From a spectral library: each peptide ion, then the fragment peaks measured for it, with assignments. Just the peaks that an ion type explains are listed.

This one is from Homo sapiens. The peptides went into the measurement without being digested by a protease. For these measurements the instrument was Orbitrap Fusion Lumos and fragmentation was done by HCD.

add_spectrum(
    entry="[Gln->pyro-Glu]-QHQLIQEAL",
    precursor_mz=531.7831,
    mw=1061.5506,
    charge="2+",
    masses=np.array([110.07, 132.10, 201.09, 203.14, 249.10, 258.11, 366.20, 377.16, 430.72, 442.23, 462.25, 490.24, 575.33, 603.33, 731.39, 860.43, 931.46]),
    heights=np.array([24, 54, 5, 28, 8, 19, 8, 56, 14, 6, 13, 100, 16, 81, 48, 58, 14]),
    annotation=["Imm-H", "y_1", "EA internal", "y_2", "b_2", "QE internal", "b_6²⁺", "b_3", "b_7²⁺", "y_4-H2O", "a_4", "b_4", "a_5", "b_5", "b_6", "b_7", "b_8"]
)
Reliability: 0.99